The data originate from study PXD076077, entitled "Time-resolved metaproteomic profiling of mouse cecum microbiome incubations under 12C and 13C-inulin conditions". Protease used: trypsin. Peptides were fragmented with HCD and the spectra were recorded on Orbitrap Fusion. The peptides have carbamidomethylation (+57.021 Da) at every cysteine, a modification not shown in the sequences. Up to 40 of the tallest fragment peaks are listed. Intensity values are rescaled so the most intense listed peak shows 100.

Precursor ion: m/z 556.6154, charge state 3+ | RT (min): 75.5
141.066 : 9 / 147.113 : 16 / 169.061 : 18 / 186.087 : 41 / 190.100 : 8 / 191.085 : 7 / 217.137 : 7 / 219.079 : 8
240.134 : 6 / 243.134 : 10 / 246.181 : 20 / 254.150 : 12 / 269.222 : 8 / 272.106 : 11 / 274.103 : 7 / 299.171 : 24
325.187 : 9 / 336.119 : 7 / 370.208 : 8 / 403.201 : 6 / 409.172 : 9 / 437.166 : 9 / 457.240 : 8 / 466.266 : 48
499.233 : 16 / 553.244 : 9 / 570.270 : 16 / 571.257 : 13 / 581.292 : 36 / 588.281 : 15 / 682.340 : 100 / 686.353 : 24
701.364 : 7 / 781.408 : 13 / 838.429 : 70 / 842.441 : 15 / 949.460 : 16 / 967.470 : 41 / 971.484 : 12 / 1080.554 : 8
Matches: {"ANLASMIEGVTDGYVK": "almost certain"}
Molecular formula: C72H118N18O25S | Monoisotopic mass: 1666.8236 Da | Matched intensity: 78% | Cleavages seen: 13 of 15 | Neutral mass: 1666.824 Da
Assignments:
141.066 : 9 [unassigned] / 147.113 : 16 [y1] / 169.061 : 18 [b2-NH3] / 186.087 : 41 [b2] / 190.100 : 8 [unassigned] / 191.085 : 7 [int SM-CO] / 217.137 : 7 [unassigned] / 219.079 : 8 [int SM]
240.134 : 6 [unassigned] / 243.134 : 10 [int IE] / 246.181 : 20 [y2] / 254.150 : 12 [unassigned] / 269.222 : 8 [unassigned] / 272.106 : 11 [unassigned] / 274.103 : 7 [int TDG] / 299.171 : 24 [b3]
325.187 : 9 [unassigned] / 336.119 : 7 [int DGY] / 370.208 : 8 [b4] / 403.201 : 6 [int LASM] / 409.172 : 9 [unassigned] / 437.166 : 9 [int TDGY] / 457.240 : 8 [b5] / 466.266 : 48 [y4]
499.233 : 16 [unassigned] / 553.244 : 9 [unassigned] / 570.270 : 16 [b6-H2O] / 571.257 : 13 [b6-NH3] / 581.292 : 36 [y5] / 588.281 : 15 [b6] / 682.340 : 100 [y6] / 686.353 : 24 [unassigned]
701.364 : 7 [b7] / 781.408 : 13 [y7] / 838.429 : 70 [y8] / 842.441 : 15 [unassigned] / 949.460 : 16 [y9-H2O] / 967.470 : 41 [y9] / 971.484 : 12 [unassigned] / 1080.554 : 8 [y10]